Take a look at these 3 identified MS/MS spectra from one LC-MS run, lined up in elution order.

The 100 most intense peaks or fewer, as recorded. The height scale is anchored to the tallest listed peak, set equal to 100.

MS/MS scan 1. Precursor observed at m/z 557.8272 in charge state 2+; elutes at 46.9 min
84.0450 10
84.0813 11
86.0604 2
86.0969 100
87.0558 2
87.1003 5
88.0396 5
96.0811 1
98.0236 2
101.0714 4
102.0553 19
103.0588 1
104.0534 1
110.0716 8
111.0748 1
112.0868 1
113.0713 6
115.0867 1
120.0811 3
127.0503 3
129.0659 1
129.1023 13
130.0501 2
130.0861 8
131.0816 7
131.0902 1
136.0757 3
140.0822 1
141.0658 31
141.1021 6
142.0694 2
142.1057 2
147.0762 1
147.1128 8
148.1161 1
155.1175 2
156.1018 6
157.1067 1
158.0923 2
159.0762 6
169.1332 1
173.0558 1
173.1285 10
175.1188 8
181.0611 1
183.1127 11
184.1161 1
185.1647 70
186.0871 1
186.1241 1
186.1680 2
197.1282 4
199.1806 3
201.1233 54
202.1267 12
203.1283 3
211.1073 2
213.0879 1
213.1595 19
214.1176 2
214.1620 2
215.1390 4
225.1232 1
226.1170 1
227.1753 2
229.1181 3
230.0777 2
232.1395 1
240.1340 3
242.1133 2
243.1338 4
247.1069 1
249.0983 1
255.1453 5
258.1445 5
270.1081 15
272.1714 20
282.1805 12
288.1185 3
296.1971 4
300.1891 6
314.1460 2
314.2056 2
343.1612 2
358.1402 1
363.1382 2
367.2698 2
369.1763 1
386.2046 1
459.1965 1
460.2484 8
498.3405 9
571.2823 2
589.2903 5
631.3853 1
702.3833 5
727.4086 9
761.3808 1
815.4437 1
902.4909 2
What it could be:
1. VLSLLEGQQK | 99%
Precursor error: +0.4 ppm; Protein match: Polyhydroxyalkanoic acid synthase, PhaR subunit (phaR, A0A0B6AHX9); Residues: 133-142; Protein's organism: Priestia megaterium
Identified fragments: imm E-H2O (84.0450) | imm K-NH3 (84.0813) | imm L/I (86.0969) | imm L/I isotope (87.1003) | imm Q (101.0714) | imm E (102.0553) | imm E isotope (103.0588) | y1-H2O (129.1023) | y1-NH3 (130.0861) | y1-NH3 isotope (131.0902) | y1 (147.1128) | y1 isotope (148.1161) | int(GQ-CO) (158.0923) | int(LS-CO) (173.1285) | int(LS-H2O) (183.1127) | int(LS-H2O) isotope (184.1161) | a2 (185.1647) | int(GQ) (186.0871) | a2 isotope (186.1680) | int(LL-CO) (199.1806) | int(LS) (201.1233) | int(LS) isotope (202.1267) | int(LS) 2nd isotope (203.1283) | b2 (213.1595) | b2 isotope (214.1620) | int(LE-CO) (215.1390) | int(LE-H2O) (225.1232) | int(LL) (227.1753) | int(LE) (243.1338) | y2-NH3 (258.1445) | b3-H2O (282.1805) | int(LSL-H2O) (296.1971) | b3 (300.1891) | int(GQQ) (314.1460) | int(LSL) (314.2056) | y3-NH3 (386.2046) | y4 (460.2484) | y5-H2O (571.2823) | y5 (589.2903) | y6 (702.3833) | y8 (902.4909)

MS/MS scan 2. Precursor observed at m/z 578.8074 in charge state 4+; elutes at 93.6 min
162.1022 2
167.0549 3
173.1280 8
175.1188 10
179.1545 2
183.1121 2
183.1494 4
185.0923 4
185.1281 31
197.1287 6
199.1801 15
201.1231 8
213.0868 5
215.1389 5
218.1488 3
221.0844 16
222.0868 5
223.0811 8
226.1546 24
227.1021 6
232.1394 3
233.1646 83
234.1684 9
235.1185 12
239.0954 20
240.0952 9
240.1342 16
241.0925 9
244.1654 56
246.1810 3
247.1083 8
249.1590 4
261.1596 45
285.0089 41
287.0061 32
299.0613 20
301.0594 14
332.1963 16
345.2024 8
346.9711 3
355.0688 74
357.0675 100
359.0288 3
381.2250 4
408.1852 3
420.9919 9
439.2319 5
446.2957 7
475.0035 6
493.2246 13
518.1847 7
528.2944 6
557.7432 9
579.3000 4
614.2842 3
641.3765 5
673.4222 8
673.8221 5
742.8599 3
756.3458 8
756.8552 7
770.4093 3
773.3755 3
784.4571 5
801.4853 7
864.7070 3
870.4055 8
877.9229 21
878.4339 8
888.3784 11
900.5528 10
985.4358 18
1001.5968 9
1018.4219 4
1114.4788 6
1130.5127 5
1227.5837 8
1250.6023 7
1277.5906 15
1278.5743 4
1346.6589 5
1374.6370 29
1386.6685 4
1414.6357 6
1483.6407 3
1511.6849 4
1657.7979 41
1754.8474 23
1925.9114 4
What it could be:
1. ALFIIPPERFNEDELFHPK | 99%
Precursor error: +0.2 ppm; Protein match: DJ-1/PfpI family protein (BG04_5927, A0A0B6AYF2); Residues: 5-23; Protein's organism: Priestia megaterium
Identified fragments: b2 (185.1281) | y2-H2O (226.1546) | y2 (244.1654) | b3 (332.1963) | y3 (381.2250) | y4 (528.2944) | y5 (641.3765) | y14 2+ (877.9229) | y13 (1657.7979) | y14 (1754.8474)

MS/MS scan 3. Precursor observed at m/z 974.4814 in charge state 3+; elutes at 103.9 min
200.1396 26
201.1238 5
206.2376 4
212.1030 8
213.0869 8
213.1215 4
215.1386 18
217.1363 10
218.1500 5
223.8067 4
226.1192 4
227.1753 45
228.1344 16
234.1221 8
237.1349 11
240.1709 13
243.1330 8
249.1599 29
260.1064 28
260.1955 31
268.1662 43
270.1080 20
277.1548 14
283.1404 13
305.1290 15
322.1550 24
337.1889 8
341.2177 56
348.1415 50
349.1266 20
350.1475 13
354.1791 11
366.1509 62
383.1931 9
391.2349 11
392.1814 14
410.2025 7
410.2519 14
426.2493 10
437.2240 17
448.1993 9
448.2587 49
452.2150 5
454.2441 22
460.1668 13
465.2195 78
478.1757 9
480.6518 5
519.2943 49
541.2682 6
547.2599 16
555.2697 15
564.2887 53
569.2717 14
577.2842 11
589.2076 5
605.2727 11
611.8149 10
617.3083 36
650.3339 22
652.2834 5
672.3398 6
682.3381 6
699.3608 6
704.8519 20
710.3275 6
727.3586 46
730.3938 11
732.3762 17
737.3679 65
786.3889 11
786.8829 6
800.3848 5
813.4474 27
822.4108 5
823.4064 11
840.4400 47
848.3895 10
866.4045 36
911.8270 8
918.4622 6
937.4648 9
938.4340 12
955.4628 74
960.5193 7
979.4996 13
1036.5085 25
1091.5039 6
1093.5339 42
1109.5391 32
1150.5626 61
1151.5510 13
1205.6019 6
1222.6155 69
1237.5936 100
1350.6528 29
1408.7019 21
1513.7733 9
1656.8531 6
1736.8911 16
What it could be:
1. NNHVVYLDPGLWYLSGGGLESMAGMIK | 99%
Precursor error: -1.0 ppm; Protein match: Uncharacterized protein (BG04_119, A0A0B6AH71); Residues: 284-310; Protein's organism: Priestia megaterium
Identified fragments: int(LS) (201.1238) | int(DP) (213.0869) | int(LE-CO) (215.1386) | int(GGL) (228.1344) | int(HV) (237.1349) | int(LE) (243.1330) | int(YL-CO) (249.1599) | int(MAG) (260.1064) | y2 (260.1955) | int(PGL) (268.1662) | int(DPG) (270.1080) | int(YL) (277.1548) | int(WY-CO) (322.1550) | b3-H2O (348.1415) | b3-NH3 (349.1266) | int(WY) (350.1475) | b3 (366.1509) | int(LDPG) (383.1931) | y3 (391.2349) | int(YLD) (392.1814) | a4 (437.2240) | b4-NH3 (448.1993) | y4 (448.2587) | int(PGLW) (454.2441) | b4 (465.2195) | y5 (519.2943) | b5-NH3 (547.2599) | b10 2+ (555.2697) | b5 (564.2887) | b11 2+ (611.8149) | int(PGLWY) (617.3083) | y6 (650.3339) | a6 (699.3608) | b12 2+ (704.8519) | b6-NH3 (710.3275) | b6 (727.3586) | int(PGLWYL) (730.3938) | y7 (737.3679) | b13 2+ (786.3889) | b7-H2O (822.4108) | b7-NH3 (823.4064) | b7 (840.4400) | y8-H2O (848.3895) | y8 (866.4045) | b8-H2O (937.4648) | b8-NH3 (938.4340) | b8 (955.4628) | y9 (979.4996) | y10 (1036.5085) | y11 (1093.5339) | b10 (1109.5391) | y12 (1150.5626) | b11-NH3 (1205.6019) | b11 (1222.6155) | y13 (1237.5936) | y14 (1350.6528) | b12 (1408.7019)
Further peaks fit a co-eluting peptide: LINIPGFSCLKPQGAFYLFPNAIEAAK/3 at m/z 974.86, with y2 (218.1500) | b2 (227.1753) | b3 (341.2177) | y8 (813.4474) | y9 (960.5193) | y16 (1736.8911)

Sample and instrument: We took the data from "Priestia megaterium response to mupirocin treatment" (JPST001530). Sample from Priestia megaterium NBRC 15308 = ATCC 14581. Sample conditions: strain: NBRC 15308 (ATCC 14581). The protein sample was treated with trypsin for digestion. Recorded on Q Exactive.